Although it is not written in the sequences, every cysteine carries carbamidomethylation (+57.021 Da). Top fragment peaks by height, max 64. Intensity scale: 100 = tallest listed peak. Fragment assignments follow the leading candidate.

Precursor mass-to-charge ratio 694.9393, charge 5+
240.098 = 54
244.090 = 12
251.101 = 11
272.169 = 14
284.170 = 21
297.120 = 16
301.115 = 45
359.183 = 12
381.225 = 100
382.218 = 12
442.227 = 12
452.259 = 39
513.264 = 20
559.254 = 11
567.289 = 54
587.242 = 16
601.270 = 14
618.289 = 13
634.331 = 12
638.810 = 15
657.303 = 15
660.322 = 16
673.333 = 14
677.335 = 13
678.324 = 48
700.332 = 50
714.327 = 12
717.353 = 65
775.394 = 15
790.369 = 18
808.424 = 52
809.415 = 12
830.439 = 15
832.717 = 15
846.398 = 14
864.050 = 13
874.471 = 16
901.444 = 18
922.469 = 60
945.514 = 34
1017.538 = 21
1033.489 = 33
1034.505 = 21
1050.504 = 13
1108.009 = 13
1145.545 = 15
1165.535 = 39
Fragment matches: [(284.170, "y_2+"), (381.225, "y_3+"), (452.259, "y_4+"), (567.289, "y_5+"), (808.424, "y_7+"), (922.469, "y_8+"), (442.227, "b_4+"), (513.264, "b_5+"), (717.353, "b_7+"), (830.439, "b_8+"), (677.335, "y_6-H2O+"), (700.332, "b_7-NH3+"), (244.090, "internal-QD"), (301.115, "internal-NDA")]
Peptide matches:
1. VLNDAFGIEQGLM(ox)TTVHAYTQDQNLQDAPHK (confidence 0.90)
Modified residues: oxidation on M13; Share of listed intensity explained: 47%; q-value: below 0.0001; Source protein: Glyceraldehyde-3-phosphate dehydrogenase (RAM_14220, A0A9R0NVE4); Location: 163-193; Protein's organism: Amycolatopsis mediterranei; Measured neutral mass: 3469.660 Da; Residues whose order the peaks leave open: V1-D4, F6-G7, E9-Q23, L25-Q26, H30-K31

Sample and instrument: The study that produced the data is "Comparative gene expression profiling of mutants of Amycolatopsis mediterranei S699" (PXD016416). The sample was prepared from Amycolatopsis mediterranei S699. Sample conditions: material: cells. Peptides were produced with trypsin as the protease. Analysis was carried out on Q Exactive.